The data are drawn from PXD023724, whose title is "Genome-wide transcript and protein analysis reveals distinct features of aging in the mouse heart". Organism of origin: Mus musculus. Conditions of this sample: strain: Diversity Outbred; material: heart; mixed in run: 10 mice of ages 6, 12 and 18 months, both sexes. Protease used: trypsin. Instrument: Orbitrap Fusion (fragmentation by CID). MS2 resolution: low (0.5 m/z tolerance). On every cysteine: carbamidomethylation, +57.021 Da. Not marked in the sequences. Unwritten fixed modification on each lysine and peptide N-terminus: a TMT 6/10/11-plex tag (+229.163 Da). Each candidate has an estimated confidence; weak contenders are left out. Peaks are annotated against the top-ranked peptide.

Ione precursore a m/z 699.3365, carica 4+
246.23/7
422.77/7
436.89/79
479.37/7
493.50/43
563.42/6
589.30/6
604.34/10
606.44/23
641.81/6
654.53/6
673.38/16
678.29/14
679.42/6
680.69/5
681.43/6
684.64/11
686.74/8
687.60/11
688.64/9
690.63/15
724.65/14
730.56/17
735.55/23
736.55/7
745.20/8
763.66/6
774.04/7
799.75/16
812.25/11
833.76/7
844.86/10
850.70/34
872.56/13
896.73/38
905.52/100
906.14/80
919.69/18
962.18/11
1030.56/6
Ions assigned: 246.23 y2 +AR; 563.42 y5 +SDD; 763.66 y7 +SL; 905.52 y17++; 962.18 y18++ +I; 687.60 y19+++ +H; 730.56 y20+++ +E; 606.44 b3 +FND; 735.55 b4 +E; 872.56 b5 +H; 436.89 b5++; 493.50 b6++ +I; 833.76 b12++; 896.73 y17-H2O++; 589.30 b3-NH3; 736.55 b4 isotope
Match: FNDEHIPDSPFVVPVASLSDDAR with a calcium ion in place of two protons (+37.947 Da); the site is not settled
Confidence: 90%
Species: Mus musculus | Measured neutral mass: 2793.317 Da